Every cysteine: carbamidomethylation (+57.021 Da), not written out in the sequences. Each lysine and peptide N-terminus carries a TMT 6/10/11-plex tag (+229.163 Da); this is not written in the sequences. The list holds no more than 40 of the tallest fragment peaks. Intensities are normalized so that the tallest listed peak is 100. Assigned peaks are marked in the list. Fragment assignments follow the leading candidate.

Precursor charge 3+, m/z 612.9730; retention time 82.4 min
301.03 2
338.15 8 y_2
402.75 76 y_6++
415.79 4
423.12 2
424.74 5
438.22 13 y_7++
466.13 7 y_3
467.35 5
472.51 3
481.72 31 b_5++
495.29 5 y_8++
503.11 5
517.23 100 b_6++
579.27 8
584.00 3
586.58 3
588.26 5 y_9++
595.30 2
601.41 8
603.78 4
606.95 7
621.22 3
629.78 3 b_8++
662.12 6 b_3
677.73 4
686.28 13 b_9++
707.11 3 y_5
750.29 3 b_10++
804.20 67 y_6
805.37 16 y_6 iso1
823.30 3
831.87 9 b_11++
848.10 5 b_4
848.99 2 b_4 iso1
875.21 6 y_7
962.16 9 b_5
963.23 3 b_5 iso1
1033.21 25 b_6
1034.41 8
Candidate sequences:
1) WMDWNAPQIQYR [99%]
Error: -0.5 ppm
Intensity explained: 84%
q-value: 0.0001
Taxon: Mus musculus
Observed mass: 1835.897 Da
Order taken from the database: W1-D3

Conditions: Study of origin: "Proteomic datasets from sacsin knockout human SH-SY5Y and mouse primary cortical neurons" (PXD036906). Derived from Mus musculus. The peptides result from digestion with trypsin. Tandem mass spectra were obtained by CID. Low-resolution MS/MS; allow 0.5 m/z on fragment masses.